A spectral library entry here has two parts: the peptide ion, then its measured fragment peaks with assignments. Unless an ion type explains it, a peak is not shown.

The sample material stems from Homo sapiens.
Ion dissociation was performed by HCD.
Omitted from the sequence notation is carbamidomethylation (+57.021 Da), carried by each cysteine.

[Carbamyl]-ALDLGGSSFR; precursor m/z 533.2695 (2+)
-----
951.489[9.1] <y9>
933.479[1.8] <y9-H2O>
838.405[48.3] <y8>
820.394[5.5] <y8-H2O>
723.379[43.8] <y7>
706.349[1.5] <y7-NH3>
705.367[1.7] <y7-H2O>
610.294[100.0] <y6>
593.267[5.8] <y6-NH3>
592.284[4.2] <y6-H2O>
553.273[19.2] <y5>
496.252[4.6] <y4>
409.219[3.9] <y3>
392.193[2.4] <y3-NH3>
391.209[2.1] <y3-H2O>
343.161[25.5] <b3>
342.202[1.5] <internal-LDL>
322.187[2.9] <y2>
315.167[2.1] <a3>
305.161[9.2] <y2-NH3>
286.140[1.4] <internal-DLG>
235.108[2.0] <internal-SF>
229.118[11.4] <internal-LD>
228.134[19.7] <b2>
207.112[2.5] <internal-SF-CO>
201.123[11.1] <internal-LD-CO>
200.139[3.7] <a2>
175.119[14.2] <y1>
158.093[3.8] <y1-NH3>
120.081[6.9] <F immonium>
-----
ID confidence: 0.99

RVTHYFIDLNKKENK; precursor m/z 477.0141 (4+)
-----
760.434[4.5] <y6>
657.345[19.3] <b5>
646.386[6.4] <y5>
629.357[8.5] <y5-NH3>
624.848[6.6] <y10++>
551.814[7.0] <y9++ M+1>
551.313[5.2] <y9++>
518.293[14.1] <y4>
517.271[29.6] <b8++ M+1>
516.765[24.1] <b8++>
501.264[7.6] <y4-NH3>
494.774[7.3] <y8++>
494.283[96.2] <b4>
485.770[6.0] <y8-H2O++>
472.515[4.5] <precursor-H2O++++>
471.265[6.5] <y11+++>
466.291[14.3] <a4>
437.263[7.2] <y7++>
402.711[19.7] <b6++>
376.186[16.9] <internal-FID>
372.187[7.8] <y3-H2O>
357.223[20.7] <b3>
339.212[14.2] <b3-H2O>
329.177[33.3] <b5++>
315.178[15.1] <y5-NH3++>
311.138[7.1] <internal-YF>
283.143[35.8] <internal-YF-CO>
261.156[23.9] <y2>
247.646[17.3] <b4++>
244.129[7.1] <y2-NH3>
243.145[13.7] <y2-H2O>
229.119[6.9] <internal-ID>
201.123[7.1] <internal-VT>
147.113[7.7] <y1>
136.076[100.0] <Y immonium>
130.087[15.8] <y1-NH3>
129.102[59.4] <y1-H2O>
120.081[47.2] <b2-NH3++>
110.072[33.3] <H immonium>
-----
ID confidence: 0.99